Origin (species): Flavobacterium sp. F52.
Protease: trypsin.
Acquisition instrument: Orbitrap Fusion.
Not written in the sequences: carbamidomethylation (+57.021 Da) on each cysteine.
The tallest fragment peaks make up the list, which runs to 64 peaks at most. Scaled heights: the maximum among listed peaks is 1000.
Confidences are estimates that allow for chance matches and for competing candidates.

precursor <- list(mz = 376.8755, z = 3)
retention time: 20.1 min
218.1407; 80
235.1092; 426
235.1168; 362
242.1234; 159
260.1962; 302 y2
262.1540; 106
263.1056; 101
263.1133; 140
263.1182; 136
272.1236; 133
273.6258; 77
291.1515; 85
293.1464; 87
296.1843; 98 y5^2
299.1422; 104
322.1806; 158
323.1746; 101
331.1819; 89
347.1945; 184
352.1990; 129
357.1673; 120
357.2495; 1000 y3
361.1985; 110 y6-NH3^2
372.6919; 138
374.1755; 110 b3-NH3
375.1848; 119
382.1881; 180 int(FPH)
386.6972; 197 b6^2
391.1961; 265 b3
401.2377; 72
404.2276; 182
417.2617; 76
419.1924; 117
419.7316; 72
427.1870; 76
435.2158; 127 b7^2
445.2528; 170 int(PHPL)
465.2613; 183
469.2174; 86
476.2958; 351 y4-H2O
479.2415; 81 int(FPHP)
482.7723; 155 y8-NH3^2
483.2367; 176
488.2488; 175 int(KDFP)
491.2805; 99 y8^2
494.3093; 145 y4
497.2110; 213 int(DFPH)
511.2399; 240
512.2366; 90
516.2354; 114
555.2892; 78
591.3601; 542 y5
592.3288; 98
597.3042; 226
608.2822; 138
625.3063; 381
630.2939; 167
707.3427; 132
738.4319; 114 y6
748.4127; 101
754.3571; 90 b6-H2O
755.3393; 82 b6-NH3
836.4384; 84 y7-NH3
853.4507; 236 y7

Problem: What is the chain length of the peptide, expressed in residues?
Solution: 9 residues in total.

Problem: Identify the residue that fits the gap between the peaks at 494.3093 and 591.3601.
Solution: The observed gap, 97.0508, agrees with the residue mass of proline (P), 97.0528.

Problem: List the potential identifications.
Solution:
1) FKDFPHPLK (99%)

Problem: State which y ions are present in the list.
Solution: y2, y3, y4, y5, y6, y7 and y8.

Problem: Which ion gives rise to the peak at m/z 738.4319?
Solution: m/z 738.4319 is identified as y6, representing the last 6 residues (FPHPLK), charge 1+.

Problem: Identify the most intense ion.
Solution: The peak at m/z 357.2495 is assigned to y3, which represents the last 3 residues (PLK), charge 1+.

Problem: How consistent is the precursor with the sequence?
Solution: From the calculated m/z, 376.8782, an error of -7.2 ppm follows.